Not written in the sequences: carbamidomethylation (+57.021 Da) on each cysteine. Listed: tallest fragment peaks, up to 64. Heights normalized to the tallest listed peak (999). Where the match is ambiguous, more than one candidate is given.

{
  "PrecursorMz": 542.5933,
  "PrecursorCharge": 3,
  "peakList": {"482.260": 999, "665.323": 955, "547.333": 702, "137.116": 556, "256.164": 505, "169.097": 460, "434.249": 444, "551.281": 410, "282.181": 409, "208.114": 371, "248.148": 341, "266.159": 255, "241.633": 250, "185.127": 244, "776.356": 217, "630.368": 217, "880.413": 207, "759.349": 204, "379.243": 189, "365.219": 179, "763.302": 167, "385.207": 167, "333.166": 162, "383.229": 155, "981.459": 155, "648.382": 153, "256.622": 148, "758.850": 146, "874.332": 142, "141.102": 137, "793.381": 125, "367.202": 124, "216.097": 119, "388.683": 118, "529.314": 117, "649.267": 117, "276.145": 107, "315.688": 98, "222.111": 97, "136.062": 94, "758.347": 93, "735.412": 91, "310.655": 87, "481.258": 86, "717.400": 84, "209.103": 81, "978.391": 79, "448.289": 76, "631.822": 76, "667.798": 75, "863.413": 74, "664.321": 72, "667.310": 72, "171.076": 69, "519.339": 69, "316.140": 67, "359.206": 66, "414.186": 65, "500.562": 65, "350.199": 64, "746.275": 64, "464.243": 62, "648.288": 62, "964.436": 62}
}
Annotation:
* 185.13 = y1+
* 256.16 = y2+
* 385.21 = y3+
* 482.26 = y4+
* 241.63 = y4++
* 763.30 = y6+
* 978.39 = y8+
* 266.16 = b2+
* 434.25 = b4+
* 547.33 = b5+
* 648.38 = b6+
* 735.41 = b7+
* 367.20 = y3-H2O+
* 464.24 = y4-H2O+
* 551.28 = y5-H3PO4+
* 276.15 = y5-H3PO4++
* 665.32 = y6-H3PO4+
* 746.28 = y6-NH3+
* 333.17 = y6-H3PO4++
* 793.38 = y7-H3PO4+
* 874.33 = y7-NH3+
* 880.41 = y8-H3PO4+
* 981.46 = y9-H3PO4+
* 631.82 = y12-H3PO4++
* 248.15 = b2-H2O+
* 630.37 = b6-H2O+
* 315.69 = b6-H2O++
* 717.40 = b7-H2O+
* 359.21 = b7-H2O++
* 519.34 = a5+
* 141.10 = internal PA-CO
* 169.10 = internal PA
* 216.10 = internal SQ
* 282.18 = internal PAI
* 383.23 = internal PAIT
Ranking: {"K(+8)EPAITSQNS(ph)PEAR(+10)": "99%"}
Modified residues: a heavy SILAC label on K1, phosphorylation on S10 and a heavy SILAC label on R14
Theoretical neutral mass: 1624.7577 Da
Share of listed intensity explained: 70%
Protein: Transcription elongation factor A protein 1 (TCEA1, P23193)
Location: 91-104
Protein's organism: Homo sapiens
Precursor neutral mass: 1624.758 Da

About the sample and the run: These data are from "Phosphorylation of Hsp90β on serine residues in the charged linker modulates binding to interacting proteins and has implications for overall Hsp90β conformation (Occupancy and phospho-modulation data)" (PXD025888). Source organism: Homo sapiens. The instrument in this experiment was Orbitrap Fusion.